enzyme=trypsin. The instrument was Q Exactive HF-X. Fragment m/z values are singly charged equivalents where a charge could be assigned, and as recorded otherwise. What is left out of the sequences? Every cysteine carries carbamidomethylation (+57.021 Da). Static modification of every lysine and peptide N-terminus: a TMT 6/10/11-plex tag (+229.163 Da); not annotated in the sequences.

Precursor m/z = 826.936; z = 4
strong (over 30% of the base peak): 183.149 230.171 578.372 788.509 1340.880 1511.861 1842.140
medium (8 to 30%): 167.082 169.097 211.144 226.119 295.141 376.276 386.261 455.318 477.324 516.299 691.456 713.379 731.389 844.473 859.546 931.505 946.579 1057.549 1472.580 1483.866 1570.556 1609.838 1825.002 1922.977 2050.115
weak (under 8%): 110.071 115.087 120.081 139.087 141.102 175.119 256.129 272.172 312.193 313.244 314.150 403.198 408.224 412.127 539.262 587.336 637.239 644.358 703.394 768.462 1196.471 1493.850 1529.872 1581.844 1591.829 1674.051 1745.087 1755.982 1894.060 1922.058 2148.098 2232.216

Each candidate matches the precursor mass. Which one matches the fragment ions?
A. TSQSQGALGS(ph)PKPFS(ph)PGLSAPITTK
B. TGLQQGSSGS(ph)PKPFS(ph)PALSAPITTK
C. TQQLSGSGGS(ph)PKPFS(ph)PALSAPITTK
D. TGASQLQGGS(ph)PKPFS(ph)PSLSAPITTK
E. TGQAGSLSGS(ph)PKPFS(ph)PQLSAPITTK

E (TGQAGSLSGS(ph)PKPFS(ph)PQLSAPITTK).

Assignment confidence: very strong, 98%
Peak assignments: {"376.276": "y1", "477.324": "y2", "578.372": "y3", "691.456": "y4", "788.509": "y5", "859.546": "y6", "946.579": "y7", "516.299": "b3", "587.336": "b4", "644.358": "b5", "731.389": "b6", "844.473": "b7", "931.505": "b8", "1609.838": "b12", "713.379": "b6-18", "1057.549": "b10-98", "1511.861": "b12-98", "1591.829": "b12-18", "1755.982": "b14-98", "1922.977": "b15-98", "2148.098": "b17-98", "703.394": "a6", "1581.844": "a12", "141.102": "int AP-28", "169.097": "int AP", "183.149": "int PI-28", "211.144": "int PI", "226.119": "int PQ", "256.129": "int SAP", "312.193": "int PIT", "412.127": "int PFS(ph)", "455.318": "int PK", "637.239": "int PFS(ph)PQ", "120.081": "imm(F)", "230.171": "whole tag"}